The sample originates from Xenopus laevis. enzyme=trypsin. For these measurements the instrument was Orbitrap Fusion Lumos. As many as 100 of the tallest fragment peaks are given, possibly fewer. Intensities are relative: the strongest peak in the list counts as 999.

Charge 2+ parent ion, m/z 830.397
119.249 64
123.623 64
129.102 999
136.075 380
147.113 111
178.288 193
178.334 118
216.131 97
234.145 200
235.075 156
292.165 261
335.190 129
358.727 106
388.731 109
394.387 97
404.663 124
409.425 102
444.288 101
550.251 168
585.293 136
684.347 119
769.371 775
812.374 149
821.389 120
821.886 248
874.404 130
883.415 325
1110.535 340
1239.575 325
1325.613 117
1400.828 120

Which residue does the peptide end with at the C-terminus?
Lysine, written K.

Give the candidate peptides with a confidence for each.
[+42.0106]-SYKENLNPSSYTSK (almost certain)

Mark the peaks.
[(147.113, "y1 +K"), (234.145, "y2 +S"), (335.190, "y3 +T"), (585.293, "y5 +SY"), (769.371, "y7 +PS"), (883.415, "y8 +N"), (1110.535, "y10 +NL"), (1239.575, "y11 +E"), (684.347, "y12(2+) +K"), (550.251, "b4"), (1325.613, "b11"), (129.102, "y1-18"), (216.131, "y2-18"), (874.404, "b7-17"), (821.389, "parent-18(2+)"), (821.886, "parent-17(2+)"), (292.165, "int. YK"), (136.075, "immonium Y")]

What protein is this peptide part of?
Aurora kinase B-A (aurkb-a, Q6DE08), residues 2 to 15.

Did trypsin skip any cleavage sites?
1, C-terminal to K3.